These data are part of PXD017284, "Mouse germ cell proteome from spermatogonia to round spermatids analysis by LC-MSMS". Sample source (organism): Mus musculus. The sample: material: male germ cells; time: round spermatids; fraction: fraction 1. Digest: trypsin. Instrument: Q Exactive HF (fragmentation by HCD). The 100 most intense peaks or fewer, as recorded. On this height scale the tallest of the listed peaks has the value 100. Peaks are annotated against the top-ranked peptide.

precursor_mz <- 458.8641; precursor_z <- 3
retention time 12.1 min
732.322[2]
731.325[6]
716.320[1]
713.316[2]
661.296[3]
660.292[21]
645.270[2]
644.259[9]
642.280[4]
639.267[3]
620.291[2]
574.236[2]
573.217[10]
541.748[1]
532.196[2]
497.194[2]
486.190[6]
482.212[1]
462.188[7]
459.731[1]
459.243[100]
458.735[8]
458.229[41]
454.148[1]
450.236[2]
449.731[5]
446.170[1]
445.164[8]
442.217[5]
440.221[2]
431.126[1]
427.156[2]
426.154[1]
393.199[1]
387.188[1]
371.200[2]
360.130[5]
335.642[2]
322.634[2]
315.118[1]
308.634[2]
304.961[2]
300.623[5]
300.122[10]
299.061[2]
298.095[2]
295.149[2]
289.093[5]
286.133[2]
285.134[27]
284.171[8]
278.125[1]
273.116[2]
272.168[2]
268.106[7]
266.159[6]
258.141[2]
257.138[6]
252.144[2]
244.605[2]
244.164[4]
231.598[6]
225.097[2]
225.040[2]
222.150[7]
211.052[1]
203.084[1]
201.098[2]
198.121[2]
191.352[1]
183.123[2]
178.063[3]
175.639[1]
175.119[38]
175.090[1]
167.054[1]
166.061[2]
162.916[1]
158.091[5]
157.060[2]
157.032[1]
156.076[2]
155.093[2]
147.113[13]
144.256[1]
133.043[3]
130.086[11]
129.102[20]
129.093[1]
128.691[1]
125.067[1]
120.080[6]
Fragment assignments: y(1) +K 147.113, y(2) +H 284.171, y(3) +S 371.200, y(6) +SDS 660.292, y(7) +A 731.325, b(2) +FH 285.134, b(3) +C[Carbamidomethyl] 445.164, b(4) +Q 573.217, b(5) +A 644.259, b(5)^2 322.634, y(1)-18 129.102, y(1)-17 130.086, y(2)-18 266.159, y(4)-18 440.221, y(5)-18^2 278.125, y(6)-18 642.280, y(7)-18 713.316, b(3)-18 427.156, a(2) 257.138, int C[Carbamidomethyl]QA 360.130, int HC[Carbamidomethyl]Q 426.154, int HC[Carbamidomethyl]QA 497.194, imm. F 120.080, imm. C(cam) 133.043, a(2)+i 258.141, b(3)+i 446.170, y(6)+i 661.296
Hits: {"FHC[Carbamidomethyl]QAASDSSHK": 0.99}
PTMs: carbamidomethylation on C3 | Theoretical neutral mass: 1373.5782 Da | Cleavages seen: 8 of 11 | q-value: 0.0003 | Organism: Mus musculus | Precursor neutral mass: 1373.570 Da